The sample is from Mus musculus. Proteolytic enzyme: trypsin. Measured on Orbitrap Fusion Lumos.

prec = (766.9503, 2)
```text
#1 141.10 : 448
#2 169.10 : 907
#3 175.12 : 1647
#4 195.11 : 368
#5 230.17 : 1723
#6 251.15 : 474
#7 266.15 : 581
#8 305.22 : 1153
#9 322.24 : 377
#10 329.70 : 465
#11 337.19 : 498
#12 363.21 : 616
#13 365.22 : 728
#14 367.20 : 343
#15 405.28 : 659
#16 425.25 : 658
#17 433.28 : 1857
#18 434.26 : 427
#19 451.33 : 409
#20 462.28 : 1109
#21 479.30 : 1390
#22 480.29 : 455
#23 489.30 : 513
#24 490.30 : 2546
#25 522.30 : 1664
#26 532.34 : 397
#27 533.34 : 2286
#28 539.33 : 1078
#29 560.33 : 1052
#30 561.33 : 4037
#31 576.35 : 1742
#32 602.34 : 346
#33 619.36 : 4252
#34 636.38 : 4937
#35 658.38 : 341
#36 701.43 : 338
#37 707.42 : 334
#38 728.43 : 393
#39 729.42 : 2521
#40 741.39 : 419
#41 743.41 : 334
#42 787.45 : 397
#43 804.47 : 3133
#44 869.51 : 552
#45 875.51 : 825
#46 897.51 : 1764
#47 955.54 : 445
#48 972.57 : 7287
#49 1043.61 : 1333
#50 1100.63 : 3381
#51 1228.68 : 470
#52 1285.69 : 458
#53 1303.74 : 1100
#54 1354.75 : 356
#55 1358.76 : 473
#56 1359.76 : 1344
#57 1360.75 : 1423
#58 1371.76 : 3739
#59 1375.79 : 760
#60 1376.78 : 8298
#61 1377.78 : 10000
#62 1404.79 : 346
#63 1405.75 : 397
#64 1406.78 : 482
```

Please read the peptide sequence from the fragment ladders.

The precursor m/z of 766.9503 at charge 2+ translates to a neutral mass of 1531.886 Da.

The y ions, taken from the C-terminus, build up from water plus a proton (19.018):
y1 175.12: +156.10 = R
y? 539.33: +364.21 = a gap (residues unknown)
y? 636.38: +97.05 = P
y? 707.42: +71.04 = A
y? 804.47: +97.05 = P
y? 875.51: +71.04 = A
y? 972.57: +97.06 = P
y? 1043.61: +71.04 = A
y? 1100.63: +57.02 = G
Remainder from the last y ion to MH+: 432.26 = Q with the terminal +304.21

b ladder from the N-terminus, baseline proton = 1.007:
b1 433.28: +432.27 = Q with the terminal +304.21
b2 490.30: +57.02 = G
b3 561.33: +71.03 = A
b4 658.38: +97.05 = P
b5 729.42: +71.04 = A
b7 897.51: +168.09 = a gap that fits A + P (order open)

Together the steps give [TMTpro]-QGAPAPAP<gap 364.21>R, with each open stretch written as its mass.

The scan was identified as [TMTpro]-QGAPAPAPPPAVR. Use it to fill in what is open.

- PPAV: calculated 364.211, observed 364.21
Its calculated mass is 1531.880 Da, and the precursor gives 1531.886.

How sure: 99%
Identified fragments: 175.12 [y1], 539.33 [y5], 636.38 [y6], 707.42 [y7], 804.47 [y8], 875.51 [y9], 972.57 [y10], 1043.61 [y11], 522.30 [y11²⁺], 1100.63 [y12], 433.28 [b1], 490.30 [b2], 561.33 [b3], 658.38 [b4], 729.42 [b5], 897.51 [b7], 425.25 [y4-NH3], 619.36 [y6-NH3], 787.45 [y8-NH3], 955.54 [y10-NH3], 405.28 [a1], 533.34 [a3], 701.43 [a5], 141.10 [internal AP-CO], 169.10 [internal AP], 195.11 [internal PP], 266.15 [internal PAP], 337.19 [internal APAP], 363.21 [internal PAPP], 365.22 [internal PPAV], 462.28 [internal PPPAV], 305.22 [intact tag]